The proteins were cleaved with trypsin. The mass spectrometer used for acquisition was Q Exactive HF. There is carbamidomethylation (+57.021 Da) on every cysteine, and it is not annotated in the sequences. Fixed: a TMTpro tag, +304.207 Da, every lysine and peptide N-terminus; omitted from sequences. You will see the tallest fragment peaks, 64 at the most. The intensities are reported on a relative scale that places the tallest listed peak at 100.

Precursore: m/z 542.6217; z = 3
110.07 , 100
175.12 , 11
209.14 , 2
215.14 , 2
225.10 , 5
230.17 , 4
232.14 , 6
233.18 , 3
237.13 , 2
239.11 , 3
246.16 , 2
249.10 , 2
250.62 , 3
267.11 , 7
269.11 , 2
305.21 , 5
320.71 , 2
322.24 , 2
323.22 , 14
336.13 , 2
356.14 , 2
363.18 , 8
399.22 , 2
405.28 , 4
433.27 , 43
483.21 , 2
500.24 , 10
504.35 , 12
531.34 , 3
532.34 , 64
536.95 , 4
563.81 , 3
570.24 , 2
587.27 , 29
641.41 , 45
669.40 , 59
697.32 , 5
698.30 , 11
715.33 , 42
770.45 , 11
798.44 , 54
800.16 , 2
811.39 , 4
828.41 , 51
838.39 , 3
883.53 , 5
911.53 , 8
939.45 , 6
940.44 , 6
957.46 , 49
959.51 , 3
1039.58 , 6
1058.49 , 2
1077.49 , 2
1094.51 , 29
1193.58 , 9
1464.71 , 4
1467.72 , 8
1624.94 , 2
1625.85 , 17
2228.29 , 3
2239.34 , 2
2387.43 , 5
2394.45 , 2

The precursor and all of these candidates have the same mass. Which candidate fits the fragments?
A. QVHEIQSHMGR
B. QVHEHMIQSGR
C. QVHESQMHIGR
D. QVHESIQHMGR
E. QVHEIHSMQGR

A - QVHEIQSHMGR. b and y ions that find a matching peak: 18 for A, 10 for B, 10 for C, 14 for D and 12 for E.

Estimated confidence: very strong, 99%
Annotation: 175.12 y1 | 232.14 y2 | 363.18 y3 | 500.24 y4 | 250.62 y4++ | 587.27 y5 | 715.33 y6 | 828.41 y7 | 957.46 y8 | 1094.51 y9 | 1193.58 y10 | 433.27 b1 | 532.34 b2 | 669.40 b3 | 798.44 b4 | 911.53 b5 | 1039.58 b6 | 563.81 b7++ | 483.21 y4-NH3 | 570.24 y5-NH3 | 697.32 y6-H2O | 698.30 y6-NH3 | 811.39 y7-NH3 | 939.45 y8-H2O | 940.44 y8-NH3 | 1077.49 y9-NH3 | 405.28 a1 | 504.35 a2 | 641.41 a3 | 770.45 a4 | 883.53 a5 | 536.95 parent-NH3+++ | 1625.85 parent | 209.14 int. VH-CO | 225.10 int. SH | 237.13 int. VH | 239.11 int. HE-CO | 249.10 int. HE-H2O | 267.11 int. HE | 269.11 int. HM | 356.14 int. SHM | 110.07 immonium H | 305.21 whole tag